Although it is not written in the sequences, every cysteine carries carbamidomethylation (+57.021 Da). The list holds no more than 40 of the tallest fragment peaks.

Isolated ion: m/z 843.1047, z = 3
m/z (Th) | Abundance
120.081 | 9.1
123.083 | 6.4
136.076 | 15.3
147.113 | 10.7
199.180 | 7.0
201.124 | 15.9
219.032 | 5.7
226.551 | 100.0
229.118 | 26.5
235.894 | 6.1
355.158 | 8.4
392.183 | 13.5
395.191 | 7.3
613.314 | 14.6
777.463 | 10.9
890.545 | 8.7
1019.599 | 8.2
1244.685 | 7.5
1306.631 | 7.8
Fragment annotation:
m/z 120.08: imm F
m/z 136.08: imm Y
m/z 147.11: y1
m/z 201.12: a2
m/z 229.12: b2
m/z 392.18: b3
m/z 777.46: y7
m/z 890.55: y8
m/z 1019.60: y9
m/z 1244.69: y11
Suggested sequence: VEYLGEEKTFSPQEISSMVLIK (90%)
Calculated monoisotopic mass: 2526.2927 Da; Share of listed intensity explained: 44%; Backbone bonds with an ion: 7 of 21; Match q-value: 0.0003; Neutral mass: 2526.292 Da; Order not fixed by the main ion series: V1-E2, L4-S11, P12-Q13, S16-I21

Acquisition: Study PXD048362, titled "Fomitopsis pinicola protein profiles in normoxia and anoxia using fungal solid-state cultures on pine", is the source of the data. The sample was taken from Fomitopsis pinicola. For digestion, trypsin was used. Note that the instrument was Orbitrap Exploris 480.